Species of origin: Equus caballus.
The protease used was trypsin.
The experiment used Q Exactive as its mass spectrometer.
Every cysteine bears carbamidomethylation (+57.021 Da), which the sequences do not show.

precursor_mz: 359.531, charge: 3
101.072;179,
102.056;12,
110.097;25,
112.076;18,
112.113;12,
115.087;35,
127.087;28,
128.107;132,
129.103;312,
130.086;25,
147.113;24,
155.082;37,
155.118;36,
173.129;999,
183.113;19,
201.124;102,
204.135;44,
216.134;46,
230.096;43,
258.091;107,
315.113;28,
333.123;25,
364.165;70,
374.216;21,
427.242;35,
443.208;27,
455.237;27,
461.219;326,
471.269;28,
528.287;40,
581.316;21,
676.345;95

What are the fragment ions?
y1 +K (147.113), y2 +G (204.135), y3 +C (364.165), y4 +P (461.219), y6 +SK (676.345), b2 +TV (201.124), y1-H2O (129.103), y1-NH3 (130.086), y4-H2O (443.208), b2-H2O (183.113), a2 (173.129), int(SK) (216.134), int(PC-CO) (230.096), int(PC) (258.091), int(PCG) (315.113)

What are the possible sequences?
TVTVSKPCGK
Estimated confidence: confident

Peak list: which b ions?
b2.

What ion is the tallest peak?
m/z 173.129 represents a2, namely the first 2 residues (TV), charge 1+, minus CO.

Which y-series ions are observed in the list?
y1, y2, y3, y4 and y6.